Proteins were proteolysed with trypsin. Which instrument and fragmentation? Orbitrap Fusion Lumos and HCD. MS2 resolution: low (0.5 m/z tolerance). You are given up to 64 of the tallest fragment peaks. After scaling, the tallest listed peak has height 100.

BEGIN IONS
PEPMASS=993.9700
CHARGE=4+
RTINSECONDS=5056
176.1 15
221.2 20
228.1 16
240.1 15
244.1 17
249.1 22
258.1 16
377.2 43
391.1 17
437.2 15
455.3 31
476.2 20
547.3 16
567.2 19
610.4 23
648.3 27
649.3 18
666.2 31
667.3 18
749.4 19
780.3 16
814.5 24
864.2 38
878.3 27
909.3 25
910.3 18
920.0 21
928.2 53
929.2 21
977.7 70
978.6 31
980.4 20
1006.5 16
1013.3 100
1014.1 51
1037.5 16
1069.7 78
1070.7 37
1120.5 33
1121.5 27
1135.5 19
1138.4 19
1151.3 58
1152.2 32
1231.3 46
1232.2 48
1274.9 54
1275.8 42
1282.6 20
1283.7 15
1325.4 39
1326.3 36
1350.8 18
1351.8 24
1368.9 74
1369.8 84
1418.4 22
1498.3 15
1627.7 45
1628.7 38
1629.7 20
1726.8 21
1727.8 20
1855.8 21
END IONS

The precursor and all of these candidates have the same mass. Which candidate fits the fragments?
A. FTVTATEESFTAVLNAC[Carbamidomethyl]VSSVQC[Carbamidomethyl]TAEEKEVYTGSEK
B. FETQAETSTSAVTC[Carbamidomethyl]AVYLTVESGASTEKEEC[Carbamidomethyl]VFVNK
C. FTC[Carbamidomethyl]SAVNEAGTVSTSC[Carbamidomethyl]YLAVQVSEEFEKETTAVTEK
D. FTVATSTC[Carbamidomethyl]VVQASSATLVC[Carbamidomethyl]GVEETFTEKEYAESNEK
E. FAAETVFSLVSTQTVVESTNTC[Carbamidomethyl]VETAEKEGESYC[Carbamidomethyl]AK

Answer: C

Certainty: 90%
Interpreted peaks: 377.2 y3 +TEK; 476.2 y4 +V; 547.3 y5 +A; 648.3 y6 +T; 749.4 y7 +T; 878.3 y8 +E; 1006.5 y9 +K; 1135.5 y10 +E; 1282.6 y11 +F; 1627.7 y14 +SEE; 814.5 y14++; 1726.8 y15 +V; 864.2 y15++; 928.2 y16++ +Q; 977.7 y17++ +V; 1013.3 y18++ +A; 1069.7 y19++ +L; 1151.3 y20++ +Y; 1231.3 y21++ +C[Carbamidomethyl]; 1274.9 y22++ +S; 1325.4 y23++ +T; 1368.9 y24++ +S; 1418.4 y25++ +V; 249.1 b2 +FT; 567.2 b5 +C[Carbamidomethyl]SA; 666.2 b6 +V; 780.3 b7 +N; 909.3 b8 +E; 455.3 b8++; 980.4 b9 +A; 1037.5 b10 +G; 1138.4 b11 +T; 258.1 y2-H2O; 391.1 b3-H2O; 1120.5 b11-H2O; 221.2 a2; 910.3 b8 M+1; 1283.7 y11 M+1; 1628.7 y14 M+1; 1727.8 y15 M+1